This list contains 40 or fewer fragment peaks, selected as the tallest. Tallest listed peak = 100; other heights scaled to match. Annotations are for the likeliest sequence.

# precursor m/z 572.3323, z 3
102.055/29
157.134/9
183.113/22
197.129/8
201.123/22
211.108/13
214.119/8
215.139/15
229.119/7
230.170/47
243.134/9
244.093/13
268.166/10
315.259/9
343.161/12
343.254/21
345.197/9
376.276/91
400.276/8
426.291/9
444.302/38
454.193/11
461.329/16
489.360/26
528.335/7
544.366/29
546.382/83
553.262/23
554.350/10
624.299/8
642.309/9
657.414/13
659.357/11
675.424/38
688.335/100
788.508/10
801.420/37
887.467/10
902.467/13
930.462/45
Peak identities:
376.276: y1
546.382: y3
230.170: whole tag
675.424: y4
102.055: a1
489.360: y2
553.262: b5-H2O
201.123: a2
215.139: internal IT
244.093: internal EN
211.108: b2-H2O
657.414: y4-H2O
343.161: internal VEN
454.193: b4-H2O
788.508: y5
642.309: b6
243.134: internal LE
197.129: internal IT-H2O
214.119: internal NV
624.299: b6-H2O
229.119: b2
528.335: y8-H2O++
First choice: EVENVAITALEGLK(+229.16) (99%)
Mods: a TMT 6/10/11-plex tag on K14
Formula: C73[13C]4H132N17[15N]O25
Cleavages seen: 7 of 13
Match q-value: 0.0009
Protein: Creatine kinase S-type, mitochondrial (Ckmt2, Q6P8J7)
Precursor neutral mass: 1713.975 Da

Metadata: Derived from Mus musculus. Sample conditions: material: heart; mixed conditions: sexes and strains or genotypes in one TMT set; fraction: 3. Digestion enzyme: trypsin. Peptides were fragmented with HCD and the spectra were recorded on Q Exactive HF.